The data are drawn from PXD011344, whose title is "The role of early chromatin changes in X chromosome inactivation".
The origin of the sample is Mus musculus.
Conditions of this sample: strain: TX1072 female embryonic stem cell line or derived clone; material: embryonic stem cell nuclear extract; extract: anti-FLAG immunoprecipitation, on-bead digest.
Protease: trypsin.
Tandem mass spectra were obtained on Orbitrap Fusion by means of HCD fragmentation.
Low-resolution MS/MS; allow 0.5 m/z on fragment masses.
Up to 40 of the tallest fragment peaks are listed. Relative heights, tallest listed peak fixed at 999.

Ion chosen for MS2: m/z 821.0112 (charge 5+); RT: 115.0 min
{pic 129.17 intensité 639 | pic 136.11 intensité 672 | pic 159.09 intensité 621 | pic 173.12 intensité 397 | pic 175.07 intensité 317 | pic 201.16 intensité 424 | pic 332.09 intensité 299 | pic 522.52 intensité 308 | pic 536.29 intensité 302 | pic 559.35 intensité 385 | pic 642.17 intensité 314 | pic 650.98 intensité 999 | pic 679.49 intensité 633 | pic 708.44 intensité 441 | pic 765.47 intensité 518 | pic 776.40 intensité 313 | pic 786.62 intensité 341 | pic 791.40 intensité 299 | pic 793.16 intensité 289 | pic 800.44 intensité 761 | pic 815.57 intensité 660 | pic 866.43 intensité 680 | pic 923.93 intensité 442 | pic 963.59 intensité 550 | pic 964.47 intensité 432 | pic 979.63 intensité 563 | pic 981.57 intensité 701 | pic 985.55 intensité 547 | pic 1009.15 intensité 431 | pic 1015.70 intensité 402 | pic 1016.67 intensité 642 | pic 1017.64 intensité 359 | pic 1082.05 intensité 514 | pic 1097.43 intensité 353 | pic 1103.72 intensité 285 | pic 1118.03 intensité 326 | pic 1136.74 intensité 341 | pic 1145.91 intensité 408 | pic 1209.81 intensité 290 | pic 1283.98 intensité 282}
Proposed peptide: YSVWIGGSILASLSTFQQMWISKQEYDESGPSIVHR selected as M+1
Match probability: 0.55
Runners-up: YSVWIGGSILASLSTFQQMWISKQ(+0.98)EYDESGPSIVHR (0.20)
The extra dalton could be deamidation or an isotope peak.
Measured neutral mass: 4100.020 Da (M+1 peak)
Peak labels, assuming the first:
- y9, 981.57
- y15++, 866.43
- imm. Y, 136.11
- imm. W, 159.09
- b9, 963.59
- y25+++, 985.55
- y7, 765.47
- y6, 708.44
- b9 13C, 964.47
- y26+++, 1009.15
- y19++, 1145.91
- y1, 175.07
- b4, 536.29
- b3-H2O, 332.09
- y20++, 1209.81
- b23-H2O++ or y34+++, 1283.98